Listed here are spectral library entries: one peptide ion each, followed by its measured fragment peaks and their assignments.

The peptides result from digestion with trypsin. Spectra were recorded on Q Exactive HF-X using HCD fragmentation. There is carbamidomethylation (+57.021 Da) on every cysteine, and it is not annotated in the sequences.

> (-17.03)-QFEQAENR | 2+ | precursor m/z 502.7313
m_z:101.073, rel:10, label:Imm-Q
m_z:102.057, rel:17, label:Imm-E
m_z:112.088, rel:7, label:Imm-R-NH3
m_z:120.083, rel:13, label:Imm-F
m_z:129.067, rel:6
m_z:129.104, rel:35
m_z:136.062, rel:12
m_z:136.077, rel:7
m_z:147.114, rel:6
m_z:158.093, rel:7, label:y1-NH3
m_z:175.121, rel:26, label:y1
m_z:230.132, rel:99
m_z:231.115, rel:35, label:a2
m_z:240.101, rel:9
m_z:248.141, rel:13
m_z:258.128, rel:58
m_z:259.104, rel:8, label:b2
m_z:272.137, rel:19, label:y2-NH3
m_z:272.173, rel:35
m_z:289.166, rel:32, label:y2
m_z:300.942, rel:6
m_z:387.171, rel:22, label:int FEQ-H2O
m_z:388.162, rel:8, label:b3
m_z:401.179, rel:19, label:y3-NH3
m_z:405.180, rel:5, label:int FEQ
m_z:418.201, rel:7, label:y3
m_z:439.231, rel:5
m_z:444.266, rel:9
m_z:472.221, rel:42, label:y4-NH3
m_z:480.609, rel:9
m_z:480.945, rel:37
m_z:481.281, rel:15
m_z:485.264, rel:7
m_z:489.250, rel:14, label:y4
m_z:493.231, rel:5
m_z:493.726, rel:100, label:prec-H2O 2+
m_z:500.292, rel:8
m_z:515.231, rel:12
m_z:516.220, rel:5, label:b4
m_z:557.349, rel:9
m_z:582.266, rel:5
m_z:583.256, rel:14
m_z:584.318, rel:5
m_z:585.329, rel:9
m_z:586.265, rel:8
m_z:600.283, rel:30, label:y5-NH3
m_z:601.278, rel:7
m_z:617.310, rel:23, label:y5
m_z:618.304, rel:6
m_z:635.347, rel:5
m_z:642.337, rel:6
m_z:643.332, rel:5
m_z:694.289, rel:9
m_z:711.307, rel:9
m_z:712.298, rel:6
m_z:715.316, rel:13
m_z:716.303, rel:7, label:b6
m_z:728.339, rel:5, label:y6-H2O
m_z:729.327, rel:40, label:y6-NH3
m_z:746.352, rel:53, label:y6
m_z:762.397, rel:6
m_z:812.417, rel:5
m_z:876.402, rel:10, label:y7-NH3
m_z:893.412, rel:6, label:y7
Certainty: almost certain, 99%